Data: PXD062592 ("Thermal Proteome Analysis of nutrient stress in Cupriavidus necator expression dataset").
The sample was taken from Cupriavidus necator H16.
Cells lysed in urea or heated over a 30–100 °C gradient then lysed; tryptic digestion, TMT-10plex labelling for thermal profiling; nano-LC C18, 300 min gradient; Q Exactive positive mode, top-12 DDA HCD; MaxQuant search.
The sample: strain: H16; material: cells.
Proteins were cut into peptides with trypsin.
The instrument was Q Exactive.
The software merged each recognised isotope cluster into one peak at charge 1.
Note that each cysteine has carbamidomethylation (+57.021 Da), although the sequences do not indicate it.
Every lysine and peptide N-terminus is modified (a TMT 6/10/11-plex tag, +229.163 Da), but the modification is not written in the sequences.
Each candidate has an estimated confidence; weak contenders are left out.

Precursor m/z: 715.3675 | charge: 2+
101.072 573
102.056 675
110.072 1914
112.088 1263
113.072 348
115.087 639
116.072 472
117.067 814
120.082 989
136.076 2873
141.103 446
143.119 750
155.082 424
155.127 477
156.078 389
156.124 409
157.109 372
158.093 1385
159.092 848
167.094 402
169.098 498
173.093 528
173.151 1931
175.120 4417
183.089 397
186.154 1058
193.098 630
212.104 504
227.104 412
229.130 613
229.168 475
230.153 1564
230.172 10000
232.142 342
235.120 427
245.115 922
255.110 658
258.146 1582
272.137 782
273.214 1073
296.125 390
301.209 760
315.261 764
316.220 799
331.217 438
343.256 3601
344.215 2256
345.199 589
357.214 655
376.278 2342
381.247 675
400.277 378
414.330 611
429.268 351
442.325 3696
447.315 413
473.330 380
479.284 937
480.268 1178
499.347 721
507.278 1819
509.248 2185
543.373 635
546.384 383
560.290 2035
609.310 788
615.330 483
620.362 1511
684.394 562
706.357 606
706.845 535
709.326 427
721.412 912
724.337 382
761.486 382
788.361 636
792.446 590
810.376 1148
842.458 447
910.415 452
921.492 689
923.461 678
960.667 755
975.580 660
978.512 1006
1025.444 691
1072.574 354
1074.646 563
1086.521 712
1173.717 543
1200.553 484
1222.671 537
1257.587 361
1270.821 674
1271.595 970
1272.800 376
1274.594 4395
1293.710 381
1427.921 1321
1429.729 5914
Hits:
1) NYITAEGYNR: very strong, 99%
Modified residues: only the fixed ones | Formula: C60[13C]4H97N16[15N]O20 | Monoisotopic mass: 1428.7200 Da | Mass error: +0.3 ppm | Backbone bonds with an ion: 8 of 9 | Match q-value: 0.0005 | Protein match: Transcription elongation factor GreB (greB, Q0KD20) | Species: Cupriavidus necator | Observed mass: 1428.720 Da
Annotation: y1 (175.120); y4 (509.248); y6 (709.326); y7 (810.376); y8 (923.461); y9 (1086.521); b1 (344.215); b2 (507.278); b3 (620.362); b4 (721.412); b5 (792.446); b6 (921.492); b7 (978.512); y1-H2O (157.109); y1-NH3 (158.093); y2-NH3 (272.137); a1 (316.220); a2 (479.284); parent (1429.729); immonium E (102.056); immonium R-NH3 (112.088); immonium Y (136.076); cleaved tag (230.172)